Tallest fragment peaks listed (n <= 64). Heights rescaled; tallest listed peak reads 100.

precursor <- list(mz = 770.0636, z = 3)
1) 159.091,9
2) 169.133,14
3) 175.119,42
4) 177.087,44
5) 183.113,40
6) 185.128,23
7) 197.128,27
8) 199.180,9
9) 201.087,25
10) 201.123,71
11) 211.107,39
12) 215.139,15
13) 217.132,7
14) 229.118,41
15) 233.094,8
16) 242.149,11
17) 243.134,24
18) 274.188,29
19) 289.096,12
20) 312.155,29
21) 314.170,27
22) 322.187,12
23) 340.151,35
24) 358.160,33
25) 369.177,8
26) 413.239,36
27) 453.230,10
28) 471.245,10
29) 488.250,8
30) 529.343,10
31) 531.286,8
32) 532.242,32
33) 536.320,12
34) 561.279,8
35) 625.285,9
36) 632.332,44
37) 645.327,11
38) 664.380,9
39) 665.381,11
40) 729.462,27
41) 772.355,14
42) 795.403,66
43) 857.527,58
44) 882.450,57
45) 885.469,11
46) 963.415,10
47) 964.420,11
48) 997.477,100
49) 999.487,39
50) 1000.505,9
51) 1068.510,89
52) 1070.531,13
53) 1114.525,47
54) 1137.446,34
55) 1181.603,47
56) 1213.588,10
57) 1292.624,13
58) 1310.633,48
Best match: AIEVLQSSGLPVDGFYTQEVR - 99%
Calculated monoisotopic mass: 2307.1747 Da
Precursor error: -2.5 ppm
Matched intensity: 31%
Taxon: Mus musculus
Residues the ladder does not order: A1-I2, L5-G9, G14-F15, Q18-E19
Fragment ions: 175.119 (y1), 185.128 (b2), 274.188 (y2), 312.155 (internal-PVD), 314.170 (b3), 369.177 (internal-PVDG), 413.239 (b4), 531.286 (y4), 632.332 (y5), 795.403 (y6), 885.469 (b9), 999.487 (y8), 1114.525 (y9), 1213.588 (y10), 1292.624 (y11-H2O), 1310.633 (y11)

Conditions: Sample organism: Mus musculus. Conditions of this sample: material: whole brain lysate immunoprecipitate; treatment: anti-Gαo IP, GDP; dose: 100 µM nucleotide; extract: gel plug in-gel tryptic digest. The peptides come from proteins digested with trypsin. Spectra were acquired on Q Exactive Plus.